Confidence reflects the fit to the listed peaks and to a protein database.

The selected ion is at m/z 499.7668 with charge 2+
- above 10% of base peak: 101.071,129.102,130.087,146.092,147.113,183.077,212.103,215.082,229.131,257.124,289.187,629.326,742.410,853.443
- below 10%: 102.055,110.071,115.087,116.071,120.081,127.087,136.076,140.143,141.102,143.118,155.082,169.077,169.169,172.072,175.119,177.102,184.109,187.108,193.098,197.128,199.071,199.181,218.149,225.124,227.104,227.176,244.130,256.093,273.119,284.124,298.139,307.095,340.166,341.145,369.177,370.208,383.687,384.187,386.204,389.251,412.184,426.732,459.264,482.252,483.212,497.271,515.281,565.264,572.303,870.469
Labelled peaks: 101.071 -> a1, 102.055 -> immonium E, 127.087 -> internal-GP-CO, 129.102 -> y1-H2O, 130.087 -> y1-NH3, 147.113 -> y1, 155.082 -> internal-GP, 212.103 -> internal-GGP, 218.149 -> y2, 227.104 -> internal-PE, 229.131 -> a2, 257.124 -> b2, 284.124 -> internal-GPE, 289.187 -> y3, 298.139 -> internal-PEA, 341.145 -> internal-GGPE, 369.177 -> internal-PEAA, 370.208 -> b3, 426.732 -> y9-H2O(2+), 497.271 -> y5-H2O, 515.281 -> y5, 572.303 -> y6, 629.326 -> y7, 742.410 -> y8, 853.443 -> y9-NH3, 870.469 -> y9
Best candidate: [Carbamidomethyl]-AQLGGPEAAK (0.90)
Elemental formula: C42H71N13O15 | Calculated monoisotopic mass: 997.5193 Da | Precursor error: -0.2 ppm | Share of listed intensity explained: 63% | Bonds covered: 8 of 9 | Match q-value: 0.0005 | Protein match: Heat shock protein beta-1 (HSPB1, P04792) | Observed mass: 997.519 Da

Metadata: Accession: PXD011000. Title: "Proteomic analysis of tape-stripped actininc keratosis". Organism(s): Homo sapiens. The sample: material: skin stratum corneum (tape strip); clinical group: actinic keratosis lesion. Proteolysis was carried out with trypsin. Acquisition: HCD on Q Exactive.